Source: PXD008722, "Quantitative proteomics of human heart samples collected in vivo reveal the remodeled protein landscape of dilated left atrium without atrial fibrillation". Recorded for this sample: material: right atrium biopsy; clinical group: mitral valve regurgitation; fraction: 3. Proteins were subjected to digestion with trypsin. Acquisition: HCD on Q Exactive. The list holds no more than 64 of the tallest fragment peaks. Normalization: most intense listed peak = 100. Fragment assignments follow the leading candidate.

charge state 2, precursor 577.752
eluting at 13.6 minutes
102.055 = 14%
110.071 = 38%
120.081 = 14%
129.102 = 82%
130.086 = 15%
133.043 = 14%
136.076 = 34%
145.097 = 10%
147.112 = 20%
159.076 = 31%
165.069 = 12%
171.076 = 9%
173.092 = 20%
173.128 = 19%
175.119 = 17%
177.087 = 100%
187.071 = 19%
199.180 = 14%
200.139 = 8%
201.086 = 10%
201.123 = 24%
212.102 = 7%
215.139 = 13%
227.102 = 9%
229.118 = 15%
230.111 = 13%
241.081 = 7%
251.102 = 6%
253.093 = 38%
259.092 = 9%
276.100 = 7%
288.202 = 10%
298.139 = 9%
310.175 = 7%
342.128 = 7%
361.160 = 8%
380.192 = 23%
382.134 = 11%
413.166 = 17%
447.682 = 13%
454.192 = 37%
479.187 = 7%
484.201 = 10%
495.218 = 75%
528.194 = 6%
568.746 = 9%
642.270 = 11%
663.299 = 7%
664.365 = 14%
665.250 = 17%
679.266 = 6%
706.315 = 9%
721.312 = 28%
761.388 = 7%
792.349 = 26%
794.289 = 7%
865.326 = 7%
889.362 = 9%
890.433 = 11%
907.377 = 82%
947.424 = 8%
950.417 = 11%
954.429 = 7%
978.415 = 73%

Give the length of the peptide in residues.
It has 11 residues.

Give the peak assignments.
102.06 imm. E, 110.07 imm. H, 145.10 internal-AT-CO, 159.08 y2-H2O, 173.09 internal-AT, 177.09 y2, 187.07 internal-AD, 201.09 internal-EA, 215.14 a2, 227.10 internal-PE, 230.11 y3-H2O, 253.09 internal-HD, 298.14 internal-PEA, 342.13 internal-DPE, 361.16 b6 2+, 380.19 b3, 382.13 internal-EHD, 413.17 internal-DPEA, 447.68 y9-H2O 2+, 454.19 b8 2+, 479.19 internal-EHDP, 484.20 internal-PEADA, 495.22 b4, 568.75 precursor-H2O 2+, 642.27 y7-H2O, 721.31 b6, 792.35 b7, 889.36 b8-H2O, 907.38 b8, 950.42 a9, 978.42 b9

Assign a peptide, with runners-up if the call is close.
LEHDPEADATG, very high

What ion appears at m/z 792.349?
m/z 792.349, ion b7, the first 7 residues (LEHDPEA), charge 1+.

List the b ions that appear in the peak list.
b3, b4, b6, b7, b8 and b9.

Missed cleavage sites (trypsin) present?
No, none.

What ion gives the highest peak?
At m/z 177.087: y2, corresponding to the last 2 residues (TG), charge 1+.